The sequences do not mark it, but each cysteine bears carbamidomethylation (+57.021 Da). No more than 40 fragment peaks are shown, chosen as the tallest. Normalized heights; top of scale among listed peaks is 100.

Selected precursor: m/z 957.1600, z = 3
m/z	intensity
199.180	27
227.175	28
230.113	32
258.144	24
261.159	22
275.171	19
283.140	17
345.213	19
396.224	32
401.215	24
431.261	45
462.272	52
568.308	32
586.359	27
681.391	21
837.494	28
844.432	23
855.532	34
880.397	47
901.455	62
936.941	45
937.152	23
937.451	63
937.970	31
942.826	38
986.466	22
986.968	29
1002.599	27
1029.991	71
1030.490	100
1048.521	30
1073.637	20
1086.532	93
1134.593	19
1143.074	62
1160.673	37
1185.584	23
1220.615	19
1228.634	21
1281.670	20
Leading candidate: IATQK(+43.01)ILSVLGECLDHFGPGCVGVQK (prob. 55%) / (+43.01)-IATQKILSVLGECLDHFGPGCVGVQK (prob. 40%)
Protein: Poly(A) RNA polymerase, mitochondrial (MTPAP, Q9NVV4)
Location: 279-304
Protein's organism: Homo sapiens
Observed mass: 2868.458 Da
Identified fragments, taking the likeliest candidate:
199.180	27	internal-IL-CO
227.175	28	internal-IL
230.113	32	internal-TQ
258.144	24	y2-NH3
261.159	22	n/a
275.171	19	y2
283.140	17	n/a
345.213	19	n/a
396.224	32	b4-H2O
401.215	24	internal-TQK(+43.01)
431.261	45	y4
462.272	52	n/a
568.308	32	b5-NH3
586.359	27	n/a
681.391	21	b6-NH3
837.494	28	n/a
844.432	23	y8
855.532	34	n/a
880.397	47	y16²⁺
901.455	62	y9
936.941	45	y17²⁺
937.152	23	n/a
937.451	63	y17²⁺ 13C
937.970	31	n/a
942.826	38	n/a
986.466	22	y18²⁺
986.968	29	y18²⁺ 13C
1002.599	27	n/a
1029.991	71	y19²⁺
1030.490	100	y19²⁺ 13C
1048.521	30	y10
1073.637	20	n/a
1086.532	93	y20²⁺
1134.593	19	n/a
1143.074	62	y21²⁺
1160.673	37	n/a
1185.584	23	y11
1220.615	19	n/a
1228.634	21	y22²⁺
1281.670	20	n/a

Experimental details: The sample was taken from Homo sapiens. Experimental condition: strain: LoVo. The sample was digested using trypsin. Fragmentation by HCD.